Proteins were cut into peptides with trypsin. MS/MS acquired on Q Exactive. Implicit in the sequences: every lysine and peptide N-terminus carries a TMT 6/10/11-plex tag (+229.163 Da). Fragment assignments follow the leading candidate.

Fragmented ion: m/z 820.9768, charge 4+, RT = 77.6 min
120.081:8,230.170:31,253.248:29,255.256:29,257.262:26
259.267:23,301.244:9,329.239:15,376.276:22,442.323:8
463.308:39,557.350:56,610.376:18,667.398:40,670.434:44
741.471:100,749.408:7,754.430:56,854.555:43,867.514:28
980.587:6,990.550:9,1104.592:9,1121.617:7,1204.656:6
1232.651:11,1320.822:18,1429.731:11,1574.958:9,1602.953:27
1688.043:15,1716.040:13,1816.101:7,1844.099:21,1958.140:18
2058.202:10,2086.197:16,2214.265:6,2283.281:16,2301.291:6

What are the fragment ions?
376.276 y1+ | 463.308 y2+ | 610.376 y3+ | 667.398 y4+ | 754.430 y5+ | 867.514 y6+ | 329.239 b1+ | 442.323 b2+ | 557.350 b3+ | 670.434 b4+ | 741.471 b5+ | 854.555 b6+ | 1320.822 b10+ | 1602.953 b13+ | 1716.040 b14+ | 1844.099 b15+ | 1958.140 b16+ | 2086.197 b17+ | 2214.265 b18+ | 2301.291 b19+ | 2283.281 b19-H2O+ | 301.244 a1+ | 1574.958 a13+ | 1688.043 a14+ | 1816.101 a15+ | 2058.202 a17+ | 120.081 immonium F | 230.170 intact tag

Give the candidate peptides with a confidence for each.
1. VLDLAIPVNRPGQIQNQQSILSGFSK, 99%

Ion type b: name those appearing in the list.
b1, b2, b3, b4, b5, b6, b10, b13, b14, b15, b16, b17, b18 and b19.

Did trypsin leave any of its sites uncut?
Count: 0.

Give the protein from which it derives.
Cupin type-1 domain-containing protein (KIW84_050649, A0A9D4WKA7, Pisum sativum), residues 146 to 171.